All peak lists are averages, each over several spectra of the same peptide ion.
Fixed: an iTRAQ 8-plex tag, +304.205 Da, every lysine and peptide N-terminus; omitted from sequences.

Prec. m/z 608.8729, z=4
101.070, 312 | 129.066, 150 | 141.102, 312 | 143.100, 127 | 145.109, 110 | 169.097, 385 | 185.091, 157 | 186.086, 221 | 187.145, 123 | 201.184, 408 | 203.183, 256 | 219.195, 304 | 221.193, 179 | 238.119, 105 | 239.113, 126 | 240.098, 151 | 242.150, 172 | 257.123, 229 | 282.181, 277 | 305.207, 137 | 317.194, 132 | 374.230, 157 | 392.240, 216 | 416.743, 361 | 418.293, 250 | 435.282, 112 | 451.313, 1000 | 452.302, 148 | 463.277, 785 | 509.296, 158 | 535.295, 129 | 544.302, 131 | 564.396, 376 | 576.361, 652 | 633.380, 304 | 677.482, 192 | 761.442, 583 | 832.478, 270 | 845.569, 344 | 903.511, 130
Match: SALGQAATTLQQLPALIK, firm, 99%
Bond coverage: 11 of 17
From protein: Probable plastid-lipid-associated protein 13, chloroplastic (PAP13, Q8S9M1)
Peak identities: y(1) (451.313); y(2) (564.396); y(3) (677.482); y(5) (845.569); b(1) (392.240); b(2) (463.277); b(3) (576.361); b(4) (633.380); b(5) (761.442); b(6) (832.478); b(7) (903.511); a(2) (435.282); int. PA-CO (141.102); int. PA (169.097); int. GQ (186.086); int. LQ (242.150); int. QQ (257.123); int. LPA (282.181); immonium Q (101.070); whole tag (305.207)

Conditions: Organism(s): Arabidopsis thaliana. Fragmentation mode: HCD.